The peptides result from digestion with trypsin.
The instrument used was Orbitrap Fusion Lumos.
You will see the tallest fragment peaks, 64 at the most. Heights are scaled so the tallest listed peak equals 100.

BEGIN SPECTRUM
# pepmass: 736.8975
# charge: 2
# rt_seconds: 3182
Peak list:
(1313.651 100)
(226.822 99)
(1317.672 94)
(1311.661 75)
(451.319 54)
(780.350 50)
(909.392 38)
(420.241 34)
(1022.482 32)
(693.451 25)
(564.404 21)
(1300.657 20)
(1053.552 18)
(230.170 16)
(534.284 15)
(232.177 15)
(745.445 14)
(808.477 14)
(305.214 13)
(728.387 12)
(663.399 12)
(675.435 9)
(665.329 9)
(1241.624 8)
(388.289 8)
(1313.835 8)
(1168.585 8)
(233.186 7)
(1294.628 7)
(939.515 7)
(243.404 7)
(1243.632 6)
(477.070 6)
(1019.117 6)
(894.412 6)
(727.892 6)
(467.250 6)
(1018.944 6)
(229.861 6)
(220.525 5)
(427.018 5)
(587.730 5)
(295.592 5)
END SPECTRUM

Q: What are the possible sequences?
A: [+304.2071]-DNMDELK[+304.2071] 99%

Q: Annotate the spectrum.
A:
451.32: y1 +K[+304.2071]
564.40: y2 +L
693.45: y3 +E
808.48: y4 +D
939.52: y5 +M
1053.55: y6 +N
420.24: b1 +[+304.2071]-D
534.28: b2 +N
665.33: b3 +M
780.35: b4 +D
909.39: b5 +E
1022.48: b6 +L
675.44: y3-H2O
727.89: prec-H2O^2+
728.39: prec-NH3^2+
305.21: tag ion